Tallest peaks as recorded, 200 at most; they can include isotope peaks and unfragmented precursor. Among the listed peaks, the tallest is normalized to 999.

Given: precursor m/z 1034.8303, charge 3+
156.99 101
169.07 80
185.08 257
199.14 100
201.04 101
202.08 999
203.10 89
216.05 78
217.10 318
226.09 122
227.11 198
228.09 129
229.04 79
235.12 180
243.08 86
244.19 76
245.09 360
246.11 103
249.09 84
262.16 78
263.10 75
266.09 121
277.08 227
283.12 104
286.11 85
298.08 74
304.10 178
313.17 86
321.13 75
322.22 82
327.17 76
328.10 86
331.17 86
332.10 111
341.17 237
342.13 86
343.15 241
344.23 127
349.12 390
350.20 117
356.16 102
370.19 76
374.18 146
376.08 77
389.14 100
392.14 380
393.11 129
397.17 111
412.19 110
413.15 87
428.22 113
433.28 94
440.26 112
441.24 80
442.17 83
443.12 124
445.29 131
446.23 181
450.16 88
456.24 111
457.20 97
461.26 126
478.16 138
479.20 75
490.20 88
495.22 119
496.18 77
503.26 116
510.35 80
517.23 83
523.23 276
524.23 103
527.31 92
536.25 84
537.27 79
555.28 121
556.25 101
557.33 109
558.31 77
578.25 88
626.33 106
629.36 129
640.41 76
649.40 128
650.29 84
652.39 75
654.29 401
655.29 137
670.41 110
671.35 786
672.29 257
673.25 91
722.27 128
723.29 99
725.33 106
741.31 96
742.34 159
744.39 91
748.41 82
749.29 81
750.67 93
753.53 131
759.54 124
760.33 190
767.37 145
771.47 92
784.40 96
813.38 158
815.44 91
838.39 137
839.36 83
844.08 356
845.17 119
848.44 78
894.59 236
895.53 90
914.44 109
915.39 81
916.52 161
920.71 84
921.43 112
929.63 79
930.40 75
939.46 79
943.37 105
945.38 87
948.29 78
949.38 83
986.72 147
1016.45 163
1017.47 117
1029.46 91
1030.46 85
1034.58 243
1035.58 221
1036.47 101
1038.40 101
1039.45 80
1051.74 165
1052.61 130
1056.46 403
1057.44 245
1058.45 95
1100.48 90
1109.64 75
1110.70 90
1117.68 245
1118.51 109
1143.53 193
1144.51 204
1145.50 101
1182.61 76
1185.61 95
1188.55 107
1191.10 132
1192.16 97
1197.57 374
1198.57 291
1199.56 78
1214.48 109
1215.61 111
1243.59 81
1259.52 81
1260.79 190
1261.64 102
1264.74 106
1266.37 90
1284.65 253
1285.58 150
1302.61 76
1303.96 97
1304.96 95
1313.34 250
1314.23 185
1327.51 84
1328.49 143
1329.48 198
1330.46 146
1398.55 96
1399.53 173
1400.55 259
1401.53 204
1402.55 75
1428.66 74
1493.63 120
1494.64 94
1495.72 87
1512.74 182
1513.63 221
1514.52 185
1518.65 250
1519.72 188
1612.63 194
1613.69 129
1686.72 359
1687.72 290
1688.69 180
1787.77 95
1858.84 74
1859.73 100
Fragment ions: 283.12 is y2, 446.23 is y3, 671.35 is y5, 742.34 is y6, 813.38 is y7, 914.44 is y8, 1100.48 is y9, 1197.57 is y10, 1284.65 is y11, 1518.65 is y13, 1686.72 is y15, 844.08 is y15^2, 1787.77 is y16, 894.59 is y16^2, 1858.84 is y17, 986.72 is y18^2, 1117.68 is y20^2, 1191.10 is y21^2, 1264.74 is y22^2, 1313.34 is y23^2, 202.08 is b2, 349.12 is b3, 478.16 is b4, 722.27 is b6, 1513.63 is b13, 266.09 is y2-NH3, 428.22 is y3-H2O, 654.29 is y5-NH3, 725.33 is y6-NH3, 332.10 is b3-NH3, 1398.55 is b12-H2O, 1399.53 is b12-NH3, 321.13 is a3, 350.20 is b3 13C, 655.29 is y5-NH3 13C, 672.29 is y5 13C, 915.39 is y8 13C, 1198.57 is y10 13C, 1285.58 is y11 13C, 1514.52 is b13 13C, 1519.72 is y13 13C, 1687.72 is y15 13C, 1859.73 is y17 13C
Putative peptide: SNFEPFFMMIATPAPHSPWTAAPQYQK(+8)
P(correct): 0.99
Modifications: a heavy SILAC label on K27
Calculated mass: 3101.4659 Da
Precursor error: +1.0 ppm
Explained intensity: 33%
From protein: N-acetylglucosamine-6-sulfatase (GNS, P15586)
Organism: Homo sapiens
Precursor neutral mass: 3101.469 Da
Residues the ladder does not order: S1-N2, P15-H16, P23-Q24, Q26-K27

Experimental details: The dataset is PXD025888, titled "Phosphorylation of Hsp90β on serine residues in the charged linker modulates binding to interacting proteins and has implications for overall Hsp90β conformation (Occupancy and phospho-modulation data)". The sample material stems from Homo sapiens. Measured on Orbitrap Fusion. Fragment tolerance: 0.5 m/z.